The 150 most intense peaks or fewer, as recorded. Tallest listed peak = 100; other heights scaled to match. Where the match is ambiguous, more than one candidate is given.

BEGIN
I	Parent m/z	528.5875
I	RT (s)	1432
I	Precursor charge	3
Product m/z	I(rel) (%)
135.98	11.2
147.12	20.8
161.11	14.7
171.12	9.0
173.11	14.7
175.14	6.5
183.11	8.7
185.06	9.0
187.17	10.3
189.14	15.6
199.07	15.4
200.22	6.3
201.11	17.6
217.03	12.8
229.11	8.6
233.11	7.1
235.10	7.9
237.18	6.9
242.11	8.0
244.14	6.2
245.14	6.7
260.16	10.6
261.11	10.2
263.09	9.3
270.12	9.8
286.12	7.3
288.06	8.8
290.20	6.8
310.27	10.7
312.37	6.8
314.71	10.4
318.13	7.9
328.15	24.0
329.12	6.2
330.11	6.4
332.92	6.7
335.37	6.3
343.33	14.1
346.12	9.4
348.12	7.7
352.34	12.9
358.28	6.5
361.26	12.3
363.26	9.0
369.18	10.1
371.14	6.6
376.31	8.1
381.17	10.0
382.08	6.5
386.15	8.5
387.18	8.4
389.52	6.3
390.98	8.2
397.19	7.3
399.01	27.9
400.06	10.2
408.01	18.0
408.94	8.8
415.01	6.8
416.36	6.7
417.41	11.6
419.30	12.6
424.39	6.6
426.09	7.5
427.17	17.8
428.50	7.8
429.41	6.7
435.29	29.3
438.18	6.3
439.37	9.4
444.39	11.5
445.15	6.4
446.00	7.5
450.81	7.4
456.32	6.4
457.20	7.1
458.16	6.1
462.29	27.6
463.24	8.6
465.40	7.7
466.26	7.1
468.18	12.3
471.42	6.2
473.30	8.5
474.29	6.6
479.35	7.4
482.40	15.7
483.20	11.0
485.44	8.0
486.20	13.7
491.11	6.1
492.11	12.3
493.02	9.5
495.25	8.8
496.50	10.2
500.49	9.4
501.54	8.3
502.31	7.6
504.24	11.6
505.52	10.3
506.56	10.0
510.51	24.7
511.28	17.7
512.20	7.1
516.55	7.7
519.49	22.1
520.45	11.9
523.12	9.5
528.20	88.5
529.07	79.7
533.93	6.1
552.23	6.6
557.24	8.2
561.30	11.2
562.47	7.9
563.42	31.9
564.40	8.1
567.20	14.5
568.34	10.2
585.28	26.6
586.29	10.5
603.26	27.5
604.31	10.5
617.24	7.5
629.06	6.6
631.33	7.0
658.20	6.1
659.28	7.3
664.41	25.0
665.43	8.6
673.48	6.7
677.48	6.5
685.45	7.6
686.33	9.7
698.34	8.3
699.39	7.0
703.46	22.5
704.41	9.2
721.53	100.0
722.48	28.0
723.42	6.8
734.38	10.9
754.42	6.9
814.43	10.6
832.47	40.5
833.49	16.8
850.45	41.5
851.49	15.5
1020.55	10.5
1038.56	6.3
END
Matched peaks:
ion	m/z
y1 +K	147.12
y2 +L	260.16
y3 +T	361.26
y4 +T	462.29
y5 +T	563.42
y6 +T	664.41
y7 +G	721.53
y8 +E	850.45
y10 +GM	1038.56
b2 +ES	217.03
b3 +E	346.12
b6 +VTG	603.26
b7 +M	734.38
b2-H2O	199.07
b3-H2O	328.15
b4-H2O	427.17
b6-H2O	585.28
a2	189.14
a3	318.13
y4 13C	463.24
y5 13C	564.40
b6-H2O 13C	586.29
b6 13C	604.31
y6 13C	665.43
y7 13C	722.48
y8 13C	851.49
Best candidate: ESEVTGMEGTTTTLK (99%)
Mass error: +0.7 ppm
Explained intensity: 28%
Protein match: DUF1934 domain-containing protein (Ccel_0284, B8I591)
Organism: Ruminiclostridium cellulolyticum
Order not fixed by the main ion series: E1-S2, V4-T5

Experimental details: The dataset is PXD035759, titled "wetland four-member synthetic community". Sample conditions: organism: Ruminiclostridium cellulolyticum + Desulfovibrio vulgaris + Methanospirillum hungatei + Methanosaeta concilii; strain: H10 + Hildenborough + JF-1 + GP6; material: cells (quad-culture cell pellet); medium: modified VM medium with 10 g/L cellulose. Protease for the digest: trypsin. Which instrument and fragmentation? LTQ Orbitrap Elite and HCD. Fragments were measured at unit resolution, so match them within 0.5 m/z.